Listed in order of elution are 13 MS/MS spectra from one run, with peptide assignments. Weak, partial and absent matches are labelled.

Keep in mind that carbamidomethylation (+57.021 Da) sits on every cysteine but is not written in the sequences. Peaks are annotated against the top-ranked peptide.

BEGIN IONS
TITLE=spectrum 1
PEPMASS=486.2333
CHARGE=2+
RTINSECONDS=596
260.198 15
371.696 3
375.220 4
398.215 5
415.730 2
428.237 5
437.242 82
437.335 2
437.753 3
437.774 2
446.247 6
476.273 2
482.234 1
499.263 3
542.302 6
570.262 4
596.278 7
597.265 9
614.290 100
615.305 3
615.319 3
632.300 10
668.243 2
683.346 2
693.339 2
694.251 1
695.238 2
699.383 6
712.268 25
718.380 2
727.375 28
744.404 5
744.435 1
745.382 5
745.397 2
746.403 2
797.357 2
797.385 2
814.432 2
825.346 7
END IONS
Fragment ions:
ion	m/z
y2 +LK	260.198
y3 +D	375.220
y4 +T	476.273
b6	712.268
b7 +L	825.346
y7-H2O	797.357
b4-H3PO4	398.215
b5-H3PO4	499.263
b6-H3PO4	614.290
b6-H2O	694.251
b6-NH3	695.238
b7-H3PO4	727.375
precursor-H3PO4 2+	437.242
Assignment: RTAS(ph)TDLK (prob. 70%); RT(ph)ASTDLK (prob. 20%)

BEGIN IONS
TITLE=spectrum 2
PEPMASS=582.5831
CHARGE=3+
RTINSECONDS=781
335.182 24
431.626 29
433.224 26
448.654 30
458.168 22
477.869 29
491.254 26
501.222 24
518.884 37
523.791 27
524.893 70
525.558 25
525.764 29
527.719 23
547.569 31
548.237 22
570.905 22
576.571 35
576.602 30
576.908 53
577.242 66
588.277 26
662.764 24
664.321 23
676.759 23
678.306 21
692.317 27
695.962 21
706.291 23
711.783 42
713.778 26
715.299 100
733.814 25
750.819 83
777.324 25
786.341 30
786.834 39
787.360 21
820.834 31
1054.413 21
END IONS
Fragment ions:
ion	m/z
y8	1054.413
y8 2+	527.719
y11 2+ +HTH	715.299
y12 2+ +A	750.819
y13 2+ +A	786.341
b7	692.317
y4-H2O	491.254
y11-H2O 2+	706.291
y13-H2O 2+	777.324
y14-H2O 2+	820.834
a7	664.321
precursor-H2O 3+	576.571
precursor-NH3 3+	576.908
precursor-NH3 3+ isotope	577.242
Assignment: SSAAHTHSNTY(ph)NFTK (prob. 85%); other (prob. 15%)

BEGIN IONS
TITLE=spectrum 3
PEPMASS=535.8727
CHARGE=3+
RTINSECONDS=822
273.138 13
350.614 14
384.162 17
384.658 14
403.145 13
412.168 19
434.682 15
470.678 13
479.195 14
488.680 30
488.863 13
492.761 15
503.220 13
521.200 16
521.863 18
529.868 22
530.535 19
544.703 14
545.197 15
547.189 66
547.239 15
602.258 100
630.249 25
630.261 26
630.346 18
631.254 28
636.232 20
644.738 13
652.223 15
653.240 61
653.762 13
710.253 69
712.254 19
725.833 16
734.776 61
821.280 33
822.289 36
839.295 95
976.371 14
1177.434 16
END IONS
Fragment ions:
ion	m/z
y3 +Y(ph)ER	547.189
y4 +Y	710.253
y5 +E	839.295
y6 2+ +H	488.680
y9 2+ +EAE	653.240
y10 2+ +Y	734.776
b5	630.249
b6 2+ +H	384.162
y5-H2O	821.280
b8-H2O 2+	521.200
a2	273.138
a5	602.258
precursor-H2O 3+	529.868
Assignment: HYEAEHEYY(ph)ER (prob. 98%)

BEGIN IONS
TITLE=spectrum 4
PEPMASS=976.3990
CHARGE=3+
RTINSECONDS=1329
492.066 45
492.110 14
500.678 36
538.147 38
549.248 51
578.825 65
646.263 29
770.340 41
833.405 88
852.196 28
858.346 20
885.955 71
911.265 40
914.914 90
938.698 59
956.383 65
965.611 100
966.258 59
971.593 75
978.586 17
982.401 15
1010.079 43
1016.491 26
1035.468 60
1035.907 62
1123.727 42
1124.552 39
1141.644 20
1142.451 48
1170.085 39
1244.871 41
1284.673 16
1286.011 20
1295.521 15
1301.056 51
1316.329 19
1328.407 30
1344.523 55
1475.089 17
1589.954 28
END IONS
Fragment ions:
ion	m/z
y6	770.340
y16 2+	956.383
y23 2+	1286.011
y25 3+ +QD	938.698
b6	646.263
b8 +PD	858.346
b13-NH3	1344.523
Assignment: LQDSSDPDTGSEEEGSSRLS(ph)PPHS(ph)PR (prob. 40%); LQDSSDPDTGSEEEGSS(ph)RLSPPHS(ph)PR (prob. 10%); LQDSSDPDTGSEEEGS(ph)SRLSPPHS(ph)PR (prob. 5%); other (prob. 45%)

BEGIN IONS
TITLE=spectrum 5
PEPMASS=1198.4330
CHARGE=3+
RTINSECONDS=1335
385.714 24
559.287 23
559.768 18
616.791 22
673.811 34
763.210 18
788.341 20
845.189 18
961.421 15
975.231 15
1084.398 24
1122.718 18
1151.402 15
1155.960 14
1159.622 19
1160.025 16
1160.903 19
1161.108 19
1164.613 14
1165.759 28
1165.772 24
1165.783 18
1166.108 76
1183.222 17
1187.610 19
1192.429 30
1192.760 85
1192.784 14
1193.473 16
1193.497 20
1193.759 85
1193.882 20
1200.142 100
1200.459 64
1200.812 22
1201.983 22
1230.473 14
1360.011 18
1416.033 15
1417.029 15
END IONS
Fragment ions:
ion	m/z
y6 2+	385.714
y10 2+	616.791
y11 2+ +N	673.811
y13 2+ +ND	788.341
y23 2+	1416.033
precursor-H3PO4 3+	1165.772
precursor-H2O 3+	1192.429
precursor-NH3 3+	1192.760
precursor-H3PO4 3+ isotope	1166.108
Assignment: DLHS(ph)DDNEEES(ph)DEVEDNDNDSEMERPVNR (prob. 60%); other (prob. 40%)

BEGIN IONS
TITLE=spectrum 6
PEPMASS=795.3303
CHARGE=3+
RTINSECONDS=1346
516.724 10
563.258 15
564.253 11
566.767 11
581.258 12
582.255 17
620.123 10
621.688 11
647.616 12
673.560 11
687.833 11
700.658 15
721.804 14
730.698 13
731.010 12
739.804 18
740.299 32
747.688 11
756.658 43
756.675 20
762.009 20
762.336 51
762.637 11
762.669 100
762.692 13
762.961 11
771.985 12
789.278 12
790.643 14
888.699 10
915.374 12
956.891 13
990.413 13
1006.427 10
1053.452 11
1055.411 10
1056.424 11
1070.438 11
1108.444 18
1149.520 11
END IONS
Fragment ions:
ion	m/z
y7	915.374
y9 2+ +PI	563.258
y15 2+	956.891
y18 2+ +DST	1108.444
b11-H3PO4 2+	581.258
b19-H3PO4 2+	1070.438
precursor-H3PO4 3+	762.669
Assignment: APDSTLRS(ph)PSS(ph)PIHEEDEEK (prob. 55%); APDSTLRS(ph)PS(ph)SPIHEEDEEK (prob. 10%); APDSTLRSPS(ph)S(ph)PIHEEDEEK (prob. 10%); APDS(ph)TLRSPSS(ph)PIHEEDEEK (prob. 5%); other (prob. 20%)

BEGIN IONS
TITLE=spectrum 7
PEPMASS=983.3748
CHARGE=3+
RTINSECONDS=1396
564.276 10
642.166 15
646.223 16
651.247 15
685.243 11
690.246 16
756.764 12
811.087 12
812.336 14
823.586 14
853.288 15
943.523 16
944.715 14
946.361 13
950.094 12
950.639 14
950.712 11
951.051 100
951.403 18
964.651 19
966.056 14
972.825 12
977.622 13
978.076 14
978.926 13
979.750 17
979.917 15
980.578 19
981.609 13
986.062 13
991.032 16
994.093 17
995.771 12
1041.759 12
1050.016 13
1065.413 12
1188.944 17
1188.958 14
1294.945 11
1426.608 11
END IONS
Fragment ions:
ion	m/z
b6	685.243
b11-H2O 2+	646.223
b12-NH3 2+	690.246
precursor-H3PO4 3+	950.712
Assignment: DDSTHES(ph)LSQESESEEDGIHVDS(ph)QK (prob. 10%); DDSTHESLSQES(ph)ESEEDGIHVDS(ph)QK (prob. 10%); DDSTHESLSQESES(ph)EEDGIHVDS(ph)QK (prob. 10%); DDSTHESLS(ph)QESESEEDGIHVDS(ph)QK (prob. 5%); other (prob. 65%)

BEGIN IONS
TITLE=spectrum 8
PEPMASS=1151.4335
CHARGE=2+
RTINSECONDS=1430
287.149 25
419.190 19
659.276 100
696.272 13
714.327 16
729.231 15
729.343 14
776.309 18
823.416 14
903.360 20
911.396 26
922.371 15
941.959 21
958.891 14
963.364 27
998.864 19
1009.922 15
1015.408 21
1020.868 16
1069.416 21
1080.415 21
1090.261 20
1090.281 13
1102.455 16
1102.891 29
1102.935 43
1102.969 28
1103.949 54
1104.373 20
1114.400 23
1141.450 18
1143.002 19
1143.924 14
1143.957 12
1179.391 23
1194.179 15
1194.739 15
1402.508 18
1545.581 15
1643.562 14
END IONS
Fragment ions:
ion	m/z
y6	659.276
b6	696.272
b14	1643.562
b17 2+ +PGQ	963.364
b14-H3PO4	1545.581
precursor-H3PO4 2+	1102.455
Assignment: RVSADS(ph)EEDSDEQDPGQWDG (prob. 25%); RVS(ph)ADSEEDSDEQDPGQWDG (prob. 20%); RVSADSEEDS(ph)DEQDPGQWDG (prob. 15%); other (prob. 40%)

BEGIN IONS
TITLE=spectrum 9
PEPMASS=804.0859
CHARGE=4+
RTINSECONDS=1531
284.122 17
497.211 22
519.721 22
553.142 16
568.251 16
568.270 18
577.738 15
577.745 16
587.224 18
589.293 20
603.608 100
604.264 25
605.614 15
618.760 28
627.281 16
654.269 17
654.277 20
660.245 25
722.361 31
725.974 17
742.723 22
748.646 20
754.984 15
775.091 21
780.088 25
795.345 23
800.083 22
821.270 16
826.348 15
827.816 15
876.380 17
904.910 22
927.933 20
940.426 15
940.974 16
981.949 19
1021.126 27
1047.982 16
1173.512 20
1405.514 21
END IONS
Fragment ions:
ion	m/z
y14 2+	722.361
y17 2+ +PST(ph)	904.910
y17 3+	603.608
y18 2+ +A	940.426
y18 3+	627.281
y20 2+ +NT	1047.982
b8	821.270
b15	1405.514
y19-H2O 2+	981.949
b14-H3PO4 2+	618.760
b15-H3PO4 2+	654.277
Assignment: SHMSGS(ph)PGPGGSNTAPST(ph)PVIGGSDKPGMEEK (prob. 10%); SHMSGSPGPGGS(ph)NTAPST(ph)PVIGGSDKPGMEEK (prob. 10%); S(ph)HMSGSPGPGGSNTAPST(ph)PVIGGSDKPGMEEK (prob. 10%); SHMSGS(ph)PGPGGSNTAPS(ph)TPVIGGSDKPGMEEK (prob. 5%); other (prob. 65%)

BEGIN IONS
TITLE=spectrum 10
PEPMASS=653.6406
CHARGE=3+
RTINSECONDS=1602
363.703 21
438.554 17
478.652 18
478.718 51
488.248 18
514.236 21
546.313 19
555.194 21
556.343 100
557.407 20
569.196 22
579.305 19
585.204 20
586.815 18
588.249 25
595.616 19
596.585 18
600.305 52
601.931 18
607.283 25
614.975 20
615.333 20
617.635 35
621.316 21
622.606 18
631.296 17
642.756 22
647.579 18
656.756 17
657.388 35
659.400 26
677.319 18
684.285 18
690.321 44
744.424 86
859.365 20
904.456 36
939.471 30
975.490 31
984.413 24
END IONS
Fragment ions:
ion	m/z
y5	556.343
y6 +T	657.388
y7 +S	744.424
y8 +C	904.456
y9 +A	975.490
y9 2+	488.248
y15 2+	859.365
b5	607.283
b8 +T(ph)PV	984.413
b6-H3PO4	690.321
b11-H2O 2+	642.756
Assignment: LKT(ph)PST(ph)PVACSTPAQLK (prob. 60%); LKTPS(ph)T(ph)PVACSTPAQLK (prob. 25%); LKT(ph)PS(ph)TPVACSTPAQLK (prob. 10%)

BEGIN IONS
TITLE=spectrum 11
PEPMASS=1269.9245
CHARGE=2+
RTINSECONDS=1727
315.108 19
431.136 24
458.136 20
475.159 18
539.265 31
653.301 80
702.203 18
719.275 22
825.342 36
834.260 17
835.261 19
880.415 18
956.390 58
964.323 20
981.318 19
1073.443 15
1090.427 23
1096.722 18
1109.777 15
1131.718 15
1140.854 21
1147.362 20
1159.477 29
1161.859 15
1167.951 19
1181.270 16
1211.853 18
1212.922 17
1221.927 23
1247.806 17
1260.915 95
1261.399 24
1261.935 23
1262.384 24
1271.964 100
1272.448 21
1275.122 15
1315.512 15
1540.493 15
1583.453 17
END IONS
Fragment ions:
ion	m/z
y5	539.265
y7 +GG	653.301
y9 +GD	825.342
y10 +M	956.390
y20 2+	1147.362
y21 2+ +M	1212.922
b5	475.159
b8 +DED	834.260
b9 +F	981.318
b13	1583.453
y14-H2O	1540.493
b5-NH3	458.136
b7-NH3	702.203
precursor-H2O 2+	1260.915
precursor-NH3 2+	1261.399
Assignment: GGMNDDEDFY(ph)DEDMGDGGGGSYR (prob. 90%)

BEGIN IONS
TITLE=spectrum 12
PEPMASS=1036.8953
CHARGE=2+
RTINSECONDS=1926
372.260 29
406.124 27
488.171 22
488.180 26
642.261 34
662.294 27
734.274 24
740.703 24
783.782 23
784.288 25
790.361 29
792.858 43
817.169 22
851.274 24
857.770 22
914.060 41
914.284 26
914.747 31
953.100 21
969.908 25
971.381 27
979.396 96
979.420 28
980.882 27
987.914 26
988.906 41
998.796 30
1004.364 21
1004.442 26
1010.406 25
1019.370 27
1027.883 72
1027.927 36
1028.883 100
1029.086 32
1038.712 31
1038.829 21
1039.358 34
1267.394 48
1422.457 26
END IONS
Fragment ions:
ion	m/z
y4	488.171
y10	1267.394
y12 2+ +WI	783.782
precursor-H3PO4 2+	987.914
precursor-H2O 2+	1027.883
y12 2+ isotope	784.288
Assignment: QTGYGWICQECDSSSS(ph)K (prob. 15%); QTGYGWICQECDSS(ph)SSK (prob. 15%); QTGYGWICQECDSSS(ph)SK (prob. 15%); QTGYGWICQECDS(ph)SSSK (prob. 10%); other (prob. 45%)

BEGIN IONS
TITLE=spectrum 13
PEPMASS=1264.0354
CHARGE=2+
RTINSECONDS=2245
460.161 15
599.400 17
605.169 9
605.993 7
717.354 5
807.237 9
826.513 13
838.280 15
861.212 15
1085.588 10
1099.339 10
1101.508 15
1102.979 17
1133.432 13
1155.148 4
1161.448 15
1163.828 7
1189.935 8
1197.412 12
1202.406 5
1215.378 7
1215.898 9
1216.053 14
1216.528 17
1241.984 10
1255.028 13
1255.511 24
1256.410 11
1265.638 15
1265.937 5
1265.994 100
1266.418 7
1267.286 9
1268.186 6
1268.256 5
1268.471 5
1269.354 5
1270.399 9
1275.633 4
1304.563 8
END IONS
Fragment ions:
ion	m/z
y8	826.513
y11 +SGD	1085.588
b6	605.169
b8 +SD	807.237
b10 +YE	1099.339
precursor-H2O 2+	1255.028
precursor-NH3 2+	1255.511
Assignment: HGS(ph)GADSDYENTQSGDPLLGLEGK (prob. 50%); HGSGADS(ph)DYENTQSGDPLLGLEGK (prob. 5%); other (prob. 45%)

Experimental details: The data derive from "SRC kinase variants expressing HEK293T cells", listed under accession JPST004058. The sample is from Homo sapiens. Recorded for this sample: strain: HEK293T; material: cell lysate; extract: TiO2 phosphopeptide enrichment. Proteins were proteolysed with trypsin.